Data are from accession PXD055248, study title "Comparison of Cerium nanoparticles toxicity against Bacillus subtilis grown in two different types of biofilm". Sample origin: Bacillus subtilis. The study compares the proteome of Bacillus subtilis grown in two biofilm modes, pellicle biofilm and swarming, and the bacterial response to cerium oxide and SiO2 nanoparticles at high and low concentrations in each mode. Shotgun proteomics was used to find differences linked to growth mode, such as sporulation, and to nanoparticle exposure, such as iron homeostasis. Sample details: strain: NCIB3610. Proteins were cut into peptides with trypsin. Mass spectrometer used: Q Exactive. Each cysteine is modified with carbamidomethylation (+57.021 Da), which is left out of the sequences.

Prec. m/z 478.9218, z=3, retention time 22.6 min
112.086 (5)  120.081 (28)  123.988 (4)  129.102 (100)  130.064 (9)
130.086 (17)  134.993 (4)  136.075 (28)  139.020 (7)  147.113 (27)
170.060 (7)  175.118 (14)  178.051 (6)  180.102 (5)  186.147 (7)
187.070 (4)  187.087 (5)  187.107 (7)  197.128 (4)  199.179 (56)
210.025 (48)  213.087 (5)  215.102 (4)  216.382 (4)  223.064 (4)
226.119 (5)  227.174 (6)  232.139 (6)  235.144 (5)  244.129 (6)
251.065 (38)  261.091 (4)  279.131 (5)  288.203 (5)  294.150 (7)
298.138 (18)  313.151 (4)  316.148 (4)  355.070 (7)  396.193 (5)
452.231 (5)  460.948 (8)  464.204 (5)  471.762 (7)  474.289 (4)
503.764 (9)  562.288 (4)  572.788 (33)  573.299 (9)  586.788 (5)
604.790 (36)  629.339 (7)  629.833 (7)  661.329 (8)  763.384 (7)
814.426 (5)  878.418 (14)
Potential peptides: {"IISDKDLNEIM(ox)K": "99%"}
Mass error: -0.0 ppm; Cleavages seen: 6 of 11; Source protein: Uncharacterized protein YjcS (yjcS, O31641); Position in protein: 22-33; Taxon: Bacillus subtilis; Measured neutral mass: 1433.744 Da
Peak labels:
112.086 (5) [none]  120.081 (28) [none]  123.988 (4) [none]  129.102 (100) [y1-H2O]  130.064 (9) [none]
130.086 (17) [y1-NH3]  134.993 (4) [none]  136.075 (28) [none]  139.020 (7) [none]  147.113 (27) [y1]
170.060 (7) [none]  175.118 (14) [none]  178.051 (6) [none]  180.102 (5) [none]  186.147 (7) [none]
187.070 (4) [none]  187.087 (5) [none]  187.107 (7) [none]  197.128 (4) [none]  199.179 (56) [a2]
210.025 (48) [none]  213.087 (5) [none]  215.102 (4) [none]  216.382 (4) [none]  223.064 (4) [none]
226.119 (5) [none]  227.174 (6) [b2]  232.139 (6) [none]  235.144 (5) [none]  244.129 (6) [none]
251.065 (38) [none]  261.091 (4) [none]  279.131 (5) [none]  288.203 (5) [none]  294.150 (7) [y2]
298.138 (18) [int(ISD-H2O)]  313.151 (4) [none]  316.148 (4) [int(ISD)]  355.070 (7) [none]  396.193 (5) [none]
452.231 (5) [none]  460.948 (8) [none]  464.204 (5) [none]  471.762 (7) [y8-CH4SO^2]  474.289 (4) [none]
503.764 (9) [y8^2]  562.288 (4) [none]  572.788 (33) [none]  573.299 (9) [none]  586.788 (5) [none]
604.790 (36) [y10^2]  629.339 (7) [y11-CH4SO^2]  629.833 (7) [none]  661.329 (8) [y11^2]  763.384 (7) [none]
814.426 (5) [y7-CH4SO]  878.418 (14) [y7]